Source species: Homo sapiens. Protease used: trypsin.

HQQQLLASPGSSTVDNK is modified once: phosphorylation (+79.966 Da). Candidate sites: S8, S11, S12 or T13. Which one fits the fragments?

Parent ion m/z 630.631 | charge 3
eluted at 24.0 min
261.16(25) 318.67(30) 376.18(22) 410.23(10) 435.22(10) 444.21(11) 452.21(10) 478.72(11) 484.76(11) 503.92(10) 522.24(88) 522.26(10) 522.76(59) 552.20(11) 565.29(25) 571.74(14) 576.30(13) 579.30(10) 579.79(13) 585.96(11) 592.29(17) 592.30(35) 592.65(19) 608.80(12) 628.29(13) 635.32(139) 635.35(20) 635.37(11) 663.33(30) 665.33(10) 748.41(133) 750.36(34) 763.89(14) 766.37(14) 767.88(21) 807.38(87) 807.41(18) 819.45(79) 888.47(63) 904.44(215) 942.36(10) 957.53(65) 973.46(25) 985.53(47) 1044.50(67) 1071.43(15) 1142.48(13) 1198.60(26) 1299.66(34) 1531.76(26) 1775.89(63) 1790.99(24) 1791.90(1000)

ion(s): y7 at 750.36, y8 at 807.38 and y9 at 904.44 | fits: S8 | does not fit: S11. The assignment to S8 agrees with y7 at 750.36, y8 at 807.38 and y9 at 904.44, while the assignment to S12 does not. Localization to S8 is in line with y7 at 750.36, y8 at 807.38 and y9 at 904.44; localization to T13 is not. Localized to S8: HQQQLLAS[Phospho]PGSSTVDNK.

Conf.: 99%
Fragment ions: 261.16: y2, 376.18: y3, 410.23: b7²⁺, 444.21: y9-NH3²⁺, 522.24: b4, 522.76: y11-H3PO4²⁺, 565.29: b11-H3PO4²⁺, 571.74: y11²⁺, 576.30: y5, 608.80: b12-H3PO4²⁺, 628.29: y12²⁺, 635.32: b5, 663.33: y6, 748.41: b6, 750.36: y7, 763.89: y15-H3PO4²⁺, 766.37: b15-H3PO4²⁺, 807.38: y8, 819.45: b7, 888.47: b8-H3PO4, 904.44: y9, 973.46: y10-H3PO4, 985.53: b9-H3PO4, 1044.50: y11-H3PO4, 1071.43: y10, 1142.48: y11, 1531.76: b15-H3PO4